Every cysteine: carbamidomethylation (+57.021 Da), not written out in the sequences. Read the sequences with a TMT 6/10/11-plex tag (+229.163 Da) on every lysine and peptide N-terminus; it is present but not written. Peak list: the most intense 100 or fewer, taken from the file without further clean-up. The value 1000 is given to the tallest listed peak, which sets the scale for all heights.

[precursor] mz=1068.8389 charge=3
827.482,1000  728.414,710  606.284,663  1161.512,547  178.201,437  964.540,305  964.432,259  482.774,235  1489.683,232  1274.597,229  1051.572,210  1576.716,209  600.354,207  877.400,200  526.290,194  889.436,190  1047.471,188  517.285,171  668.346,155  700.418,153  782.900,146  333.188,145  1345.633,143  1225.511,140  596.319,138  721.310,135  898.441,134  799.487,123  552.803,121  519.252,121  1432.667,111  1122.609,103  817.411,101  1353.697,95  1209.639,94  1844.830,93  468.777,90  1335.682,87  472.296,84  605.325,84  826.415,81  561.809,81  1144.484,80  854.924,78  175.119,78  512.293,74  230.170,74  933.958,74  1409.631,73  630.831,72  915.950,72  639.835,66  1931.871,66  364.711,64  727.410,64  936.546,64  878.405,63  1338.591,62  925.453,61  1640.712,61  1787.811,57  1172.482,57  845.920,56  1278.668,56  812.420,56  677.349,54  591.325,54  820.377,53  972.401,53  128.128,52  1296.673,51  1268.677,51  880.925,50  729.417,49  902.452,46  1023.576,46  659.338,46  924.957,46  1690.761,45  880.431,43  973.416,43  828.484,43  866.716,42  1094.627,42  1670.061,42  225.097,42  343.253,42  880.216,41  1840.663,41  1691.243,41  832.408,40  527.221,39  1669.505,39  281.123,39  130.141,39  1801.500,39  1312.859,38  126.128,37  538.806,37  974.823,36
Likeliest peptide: LEQQVHSASSGPNSGSAINM[+15.9949]SGVDSGEGTR (near certain)
Mass error: -0.1 ppm
Intensity explained: 84%
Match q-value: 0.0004
Protein match: Golgin subfamily A member 5 (Golga5, Q9QYE6)
Residues: 620-649
Organism: Mus musculus
Order not fixed by the main ion series: P12-N13, N19-M20, G26-E27, G28-T29
Peak assignments: 126.13 [tag reporter]; 128.13 [tag reporter]; 130.14 [tag reporter]; 175.12 [y1]; 225.10 [HS internal]; 230.17 [cleaved tag]; 333.19 [y3]; 343.25 [b1]; 472.30 [b2]; 482.77 [b6(2+)]; 517.29 [b7-H2O(2+)]; 519.25 [y5]; 526.29 [b7(2+)]; 552.80 [b8-H2O(2+)]; 561.81 [b8(2+)]; 596.32 [b9-H2O(2+)]; 600.35 [b3]; 605.33 [b9(2+)]; 606.28 [y6]; 639.84 [b10-H2O(2+)]; 668.35 [b11-H2O(2+)]; 677.35 [b11(2+)]; 700.42 [a4]; 721.31 [y7]; 728.41 [b4]; 729.42 [b4+i]; 782.90 [b13(2+)]; 799.49 [a5]; 817.41 [b14-H2O(2+)]; 820.38 [y8]; 826.42 [b14(2+)]; 827.48 [b5]; 828.48 [b5+i]; 845.92 [b15-H2O(2+)]; 854.92 [b15(2+)]; 877.40 [y9]; 878.41 [y9+i]; 889.44 [b16-H2O(2+)]; 898.44 [b16(2+)]; 924.96 [b17-H2O(2+)]; 925.45 [b17-NH3(2+)]; 933.96 [b17(2+)]; 936.55 [a6]; 964.43 [y10]; 964.54 [b6]; 1023.58 [a7]; 1047.47 [y11-CH4SO]; 1051.57 [b7]; 1122.61 [b8]; 1161.51 [y12-CH4SO]; 1209.64 [b9]; 1225.51 [y12]; 1268.68 [a10]; 1274.60 [y13-CH4SO]; 1278.67 [b10-H2O]; 1296.67 [b10]; 1335.68 [b11-H2O]; 1338.59 [y13]; 1345.63 [y14-CH4SO]; 1353.70 [b11]; 1409.63 [y14]; 1432.67 [y15-CH4SO]; 1489.68 [y16-CH4SO]; 1576.72 [y17-CH4SO]; 1640.71 [y17]; 1690.76 [y18-CH4SO]; 1787.81 [y19-CH4SO]; 1844.83 [y20-CH4SO]; 1931.87 [y21-CH4SO]

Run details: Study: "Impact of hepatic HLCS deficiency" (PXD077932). The sample comes from Mus musculus. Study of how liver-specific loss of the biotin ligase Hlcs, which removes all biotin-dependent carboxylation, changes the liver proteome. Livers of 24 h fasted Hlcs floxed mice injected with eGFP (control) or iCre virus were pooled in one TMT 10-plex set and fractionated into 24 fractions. Digestion protease: trypsin. Data were collected with HCD fragmentation on Orbitrap Fusion Lumos.